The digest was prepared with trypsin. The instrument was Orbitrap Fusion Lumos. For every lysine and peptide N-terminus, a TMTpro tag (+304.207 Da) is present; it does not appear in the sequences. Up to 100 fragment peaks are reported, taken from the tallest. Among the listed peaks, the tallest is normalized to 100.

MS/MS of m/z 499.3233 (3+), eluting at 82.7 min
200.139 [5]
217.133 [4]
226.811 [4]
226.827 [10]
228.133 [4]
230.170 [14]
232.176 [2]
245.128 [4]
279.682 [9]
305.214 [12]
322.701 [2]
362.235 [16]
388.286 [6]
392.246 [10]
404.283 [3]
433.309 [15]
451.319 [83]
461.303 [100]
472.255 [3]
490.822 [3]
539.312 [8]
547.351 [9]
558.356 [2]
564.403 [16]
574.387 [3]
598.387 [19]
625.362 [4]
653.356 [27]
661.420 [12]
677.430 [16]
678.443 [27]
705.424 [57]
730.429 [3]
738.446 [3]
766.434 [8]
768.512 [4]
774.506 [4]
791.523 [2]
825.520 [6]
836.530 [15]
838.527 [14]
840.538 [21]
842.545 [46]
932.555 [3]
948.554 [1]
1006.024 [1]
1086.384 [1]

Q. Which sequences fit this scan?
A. GVPFINLK (almost certain)

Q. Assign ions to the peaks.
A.
  451.32 y(1)
  564.40 y(2)
  678.44 y(3)
  791.52 y(4)
  362.24 b(1)
  461.30 b(2)
  558.36 b(3)
  705.42 b(4)
  932.56 b(6)
  661.42 y(3)-NH3
  774.51 y(4)-NH3
  433.31 a(2)
  677.43 a(4)
  200.14 int IN-CO
  217.13 int PF-CO
  228.13 int IN
  245.13 int PF
  472.26 int PFIN
  305.21 whole tag

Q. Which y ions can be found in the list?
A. y1, y2, y3 and y4.

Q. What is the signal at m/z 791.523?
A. That's y(4) at m/z 791.523, in other words the last 4 residues (INLK), charge 1+.

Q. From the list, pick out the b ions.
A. b1, b2, b3, b4 and b6.

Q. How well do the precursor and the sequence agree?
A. Calculation gives m/z 499.3213, hence an error of +4.1 ppm.